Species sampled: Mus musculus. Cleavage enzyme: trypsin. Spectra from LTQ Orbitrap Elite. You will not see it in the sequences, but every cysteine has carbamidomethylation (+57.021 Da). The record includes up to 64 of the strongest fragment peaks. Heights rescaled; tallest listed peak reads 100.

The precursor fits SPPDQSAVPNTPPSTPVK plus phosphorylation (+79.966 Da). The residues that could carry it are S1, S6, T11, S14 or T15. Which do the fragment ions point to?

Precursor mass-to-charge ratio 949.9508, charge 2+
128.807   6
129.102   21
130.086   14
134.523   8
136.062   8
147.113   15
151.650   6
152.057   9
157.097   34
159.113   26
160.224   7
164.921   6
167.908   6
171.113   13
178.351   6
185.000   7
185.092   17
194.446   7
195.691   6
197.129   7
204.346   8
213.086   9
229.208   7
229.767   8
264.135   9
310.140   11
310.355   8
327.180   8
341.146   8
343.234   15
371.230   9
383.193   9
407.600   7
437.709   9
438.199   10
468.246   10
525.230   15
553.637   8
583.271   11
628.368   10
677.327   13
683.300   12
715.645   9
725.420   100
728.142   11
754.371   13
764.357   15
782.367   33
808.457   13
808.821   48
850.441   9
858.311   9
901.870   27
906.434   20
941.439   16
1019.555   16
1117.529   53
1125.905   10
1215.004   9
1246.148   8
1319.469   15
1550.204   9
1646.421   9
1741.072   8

The site is T11, that is, SPPDQSAVPNT(ph)PPSTPVK. For y6 at 628.368 and y7 at 725.420, T11 gives a match and placement on S14 gives none. y6 at 628.368 and y7 at 725.420 can be matched with the modification on T11, but not with it on T15. The signal assigned to b7 at 683.300, b8 at 782.367 and y10 at 1117.529 is compatible with T11 and not with S6.

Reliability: 99%
Marked peaks: y1-H2O = 129.102, y1-NH3 = 130.086, y1 = 147.113, a2 = 157.097, int. AV = 171.113, b2 = 185.092, int. VP = 197.129, int. PD = 213.086, b3-H2O = 264.135, int. PPD = 310.140, int. PDQ = 341.146, y3 = 343.234, int. PPST = 383.193, int. PPDQ = 438.199, b5 = 525.230, y6 = 628.368, b7 = 683.300, y7 = 725.420, a8 = 754.371, b8-H2O = 764.357, b8 = 782.367, y8-H3PO4 = 808.457, y8 = 906.434, precursor-NH3^2 = 941.439, y10-H3PO4 = 1019.555, y10 = 1117.529